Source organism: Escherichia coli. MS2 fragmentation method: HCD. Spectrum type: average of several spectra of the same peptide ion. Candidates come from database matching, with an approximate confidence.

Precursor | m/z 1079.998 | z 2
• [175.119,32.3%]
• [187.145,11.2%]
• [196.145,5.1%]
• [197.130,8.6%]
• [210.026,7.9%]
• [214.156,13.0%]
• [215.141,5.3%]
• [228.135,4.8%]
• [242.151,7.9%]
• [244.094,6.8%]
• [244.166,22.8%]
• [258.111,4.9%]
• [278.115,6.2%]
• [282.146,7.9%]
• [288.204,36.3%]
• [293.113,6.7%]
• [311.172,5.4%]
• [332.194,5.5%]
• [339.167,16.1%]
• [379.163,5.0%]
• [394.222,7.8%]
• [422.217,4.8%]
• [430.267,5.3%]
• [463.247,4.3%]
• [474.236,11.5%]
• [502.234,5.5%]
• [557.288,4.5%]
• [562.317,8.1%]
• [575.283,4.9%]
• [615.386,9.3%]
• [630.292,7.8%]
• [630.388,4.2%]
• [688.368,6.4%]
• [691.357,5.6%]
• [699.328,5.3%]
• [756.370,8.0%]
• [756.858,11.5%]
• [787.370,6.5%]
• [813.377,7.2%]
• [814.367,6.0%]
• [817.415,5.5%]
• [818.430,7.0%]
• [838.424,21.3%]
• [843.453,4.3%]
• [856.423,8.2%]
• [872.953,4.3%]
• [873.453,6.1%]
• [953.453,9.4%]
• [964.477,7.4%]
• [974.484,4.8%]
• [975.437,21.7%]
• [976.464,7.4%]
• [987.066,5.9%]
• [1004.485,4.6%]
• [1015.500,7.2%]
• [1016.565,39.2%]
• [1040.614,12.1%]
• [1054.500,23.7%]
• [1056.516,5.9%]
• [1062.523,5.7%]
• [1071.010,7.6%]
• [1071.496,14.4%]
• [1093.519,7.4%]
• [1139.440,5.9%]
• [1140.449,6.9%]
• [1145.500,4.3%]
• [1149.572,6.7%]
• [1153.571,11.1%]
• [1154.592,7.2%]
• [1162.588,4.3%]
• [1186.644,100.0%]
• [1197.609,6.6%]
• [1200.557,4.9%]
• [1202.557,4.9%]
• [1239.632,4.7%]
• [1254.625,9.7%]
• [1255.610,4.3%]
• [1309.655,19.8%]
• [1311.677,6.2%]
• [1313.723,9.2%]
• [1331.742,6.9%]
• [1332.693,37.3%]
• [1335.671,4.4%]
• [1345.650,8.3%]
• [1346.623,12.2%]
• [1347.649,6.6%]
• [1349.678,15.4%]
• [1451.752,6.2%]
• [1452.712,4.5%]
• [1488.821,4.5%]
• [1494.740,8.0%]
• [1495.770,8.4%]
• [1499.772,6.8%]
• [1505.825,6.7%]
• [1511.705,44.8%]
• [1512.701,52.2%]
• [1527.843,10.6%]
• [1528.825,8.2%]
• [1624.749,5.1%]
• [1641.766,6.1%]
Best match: QIGGYEPC[Carbamidomethyl]TVTDFEVC[Carbamidomethyl]KR, probability 0.99
PTMs: carbamidomethylation on C8 and carbamidomethylation on C16 | Elemental formula: C92H143N25O31S2 | Calculated monoisotopic mass: 2157.9823 Da | Intensity explained: 30% | Bond coverage: 11 of 17 | Organism: Escherichia coli | Order taken from the database: Q1-I2, G3-E6, P7-C8, C16-K17
What each peak is:
175.119 → y1
214.156 → a2
228.135 → internal IGG
242.151 → b2
278.115 → internal GGY
282.146 → b3-NH3
339.167 → b4-NH3
463.247 → y3
502.234 → b5-NH3
562.317 → y4
630.292 → b6-H2O
691.357 → y5
838.424 → y6
953.453 → y7
1054.500 → y8
1071.010 → precursor-H2O++
1071.496 → precursor-NH3++
1153.571 → y9
1154.592 → y9 iso1
1254.625 → y10
1255.610 → y10 iso1
1511.705 → y12
1512.701 → y12 iso1